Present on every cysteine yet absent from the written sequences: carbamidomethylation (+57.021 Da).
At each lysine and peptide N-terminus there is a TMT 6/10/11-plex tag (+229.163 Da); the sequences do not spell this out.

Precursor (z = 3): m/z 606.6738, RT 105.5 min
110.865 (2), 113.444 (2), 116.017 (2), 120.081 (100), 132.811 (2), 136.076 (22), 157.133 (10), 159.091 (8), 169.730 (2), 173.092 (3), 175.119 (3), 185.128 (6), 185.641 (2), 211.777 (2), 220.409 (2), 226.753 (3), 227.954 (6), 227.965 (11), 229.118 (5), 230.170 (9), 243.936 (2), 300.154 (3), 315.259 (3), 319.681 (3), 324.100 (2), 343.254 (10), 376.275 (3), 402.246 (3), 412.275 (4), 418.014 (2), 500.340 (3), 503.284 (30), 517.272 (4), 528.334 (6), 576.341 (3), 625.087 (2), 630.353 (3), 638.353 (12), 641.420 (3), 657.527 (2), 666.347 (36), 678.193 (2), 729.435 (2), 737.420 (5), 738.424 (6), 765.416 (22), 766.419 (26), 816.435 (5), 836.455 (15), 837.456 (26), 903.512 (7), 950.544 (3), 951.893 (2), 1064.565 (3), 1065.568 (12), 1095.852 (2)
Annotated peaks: 120.08 -> imm(F) | 343.25 -> b1 | 230.17 -> whole tag | 159.09 -> imm(W) | 903.51 -> b6 | 528.33 -> b3 | 816.44 -> y6 | 517.27 -> y4 | 500.34 -> a3 | 315.26 -> a1 | 175.12 -> y1 | 402.25 -> y3 | 630.35 -> y5 | 641.42 -> b4
Plausible peptides: {"INALFDVWIDVQR": "99%"}
Mods: only the fixed ones | Calculated mass: 1817.0039 Da | Source protein: Dynein heavy chain, cytoplasmic (Dhc64C, P37276) | Location: 1520-1532 | Organism: Drosophila melanogaster | Measured neutral mass: 1817.000 Da

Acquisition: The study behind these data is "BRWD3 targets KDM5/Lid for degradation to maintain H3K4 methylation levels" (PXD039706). Taxonomy: Drosophila melanogaster. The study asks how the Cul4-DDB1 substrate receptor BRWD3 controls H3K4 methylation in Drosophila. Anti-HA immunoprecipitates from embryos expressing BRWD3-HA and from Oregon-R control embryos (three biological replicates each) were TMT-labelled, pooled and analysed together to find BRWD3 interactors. Protease: trypsin. Recorded with HCD fragmentation (instrument: Orbitrap Fusion).